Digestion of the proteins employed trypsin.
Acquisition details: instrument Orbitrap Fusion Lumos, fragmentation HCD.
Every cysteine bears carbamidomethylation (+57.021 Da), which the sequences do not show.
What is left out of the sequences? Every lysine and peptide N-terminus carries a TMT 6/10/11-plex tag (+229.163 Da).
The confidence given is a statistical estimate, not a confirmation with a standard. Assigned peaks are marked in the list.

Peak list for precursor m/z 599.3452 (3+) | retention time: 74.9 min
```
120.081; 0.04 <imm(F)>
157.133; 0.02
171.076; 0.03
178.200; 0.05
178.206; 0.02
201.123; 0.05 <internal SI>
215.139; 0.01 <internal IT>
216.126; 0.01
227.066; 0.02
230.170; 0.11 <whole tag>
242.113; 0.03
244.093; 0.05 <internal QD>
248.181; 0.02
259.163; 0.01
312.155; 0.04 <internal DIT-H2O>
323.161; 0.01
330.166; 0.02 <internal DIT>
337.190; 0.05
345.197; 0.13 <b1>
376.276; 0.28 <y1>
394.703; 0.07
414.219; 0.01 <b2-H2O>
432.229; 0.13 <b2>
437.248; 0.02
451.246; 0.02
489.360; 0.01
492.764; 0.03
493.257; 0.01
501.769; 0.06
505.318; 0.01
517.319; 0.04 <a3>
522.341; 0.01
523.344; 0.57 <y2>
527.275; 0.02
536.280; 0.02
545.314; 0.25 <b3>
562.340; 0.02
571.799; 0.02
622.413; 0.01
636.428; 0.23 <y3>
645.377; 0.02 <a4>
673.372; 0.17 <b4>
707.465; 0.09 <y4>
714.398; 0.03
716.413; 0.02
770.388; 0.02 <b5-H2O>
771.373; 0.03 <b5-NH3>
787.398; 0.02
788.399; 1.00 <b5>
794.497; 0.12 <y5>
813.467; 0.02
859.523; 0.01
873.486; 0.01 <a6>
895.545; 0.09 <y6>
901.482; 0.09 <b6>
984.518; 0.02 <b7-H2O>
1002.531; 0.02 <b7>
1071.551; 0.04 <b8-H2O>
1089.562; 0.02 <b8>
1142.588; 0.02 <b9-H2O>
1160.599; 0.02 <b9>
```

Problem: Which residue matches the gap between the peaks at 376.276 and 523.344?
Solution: The gap is 147.068, which matches phenylalanine (F), residue mass 147.068.

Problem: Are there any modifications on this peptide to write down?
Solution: Yes, modified as follows: deamidation on N1.

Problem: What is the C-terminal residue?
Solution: Lysine (K)

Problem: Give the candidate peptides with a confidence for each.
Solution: N[Deamidated]SIQDITSALFK (very strong, 99%)

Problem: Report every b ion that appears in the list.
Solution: b1, b2, b3, b4, b5, b6, b7, b8 and b9.

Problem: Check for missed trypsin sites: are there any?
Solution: No missed cleavages.

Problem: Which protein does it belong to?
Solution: Cytochrome P450 1A2 (Cyp1a2, P00186), residues 277 to 288; the same sequence is also encoded elsewhere (other genes: 1).